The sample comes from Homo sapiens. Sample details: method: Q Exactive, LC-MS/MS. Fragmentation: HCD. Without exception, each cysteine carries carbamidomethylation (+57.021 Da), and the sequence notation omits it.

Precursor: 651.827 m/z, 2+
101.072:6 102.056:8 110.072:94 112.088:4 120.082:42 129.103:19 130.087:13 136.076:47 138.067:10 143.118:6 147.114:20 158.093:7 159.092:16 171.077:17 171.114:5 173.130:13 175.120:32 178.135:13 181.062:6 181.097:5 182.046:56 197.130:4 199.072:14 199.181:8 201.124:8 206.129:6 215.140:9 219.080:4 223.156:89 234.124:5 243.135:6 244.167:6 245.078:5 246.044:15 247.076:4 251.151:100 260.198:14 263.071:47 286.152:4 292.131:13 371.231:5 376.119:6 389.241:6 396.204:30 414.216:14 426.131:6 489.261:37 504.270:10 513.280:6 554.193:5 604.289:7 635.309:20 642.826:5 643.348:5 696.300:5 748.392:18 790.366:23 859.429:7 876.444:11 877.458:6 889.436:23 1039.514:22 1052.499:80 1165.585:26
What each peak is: 175.12 (y1 +R); 489.26 (y3 +WQ); 604.29 (y4 +D); 790.37 (y5 +W); 889.44 (y6 +V); 1052.50 (y7 +Y); 1165.59 (y8 +L); 251.15 (b2 +HL); 414.22 (b3 +Y); 513.28 (b4 +V); 158.09 (y1-17); 286.15 (y2-17); 396.20 (b3-18); 223.16 (a2); 642.83 (prec-18(2+)); 101.07 (Imm-Q); 110.07 (Imm-H); 112.09 (Imm-R-17); 136.08 (Imm-Y); 159.09 (Imm-W)
Top hit: HLYVWDWQR
Confidence in the match: 99%
Bonds covered: 7 of 8
Protein's organism: Homo sapiens
Neutral mass: 1301.639 Da
Order not shown by the fragments: W7-Q8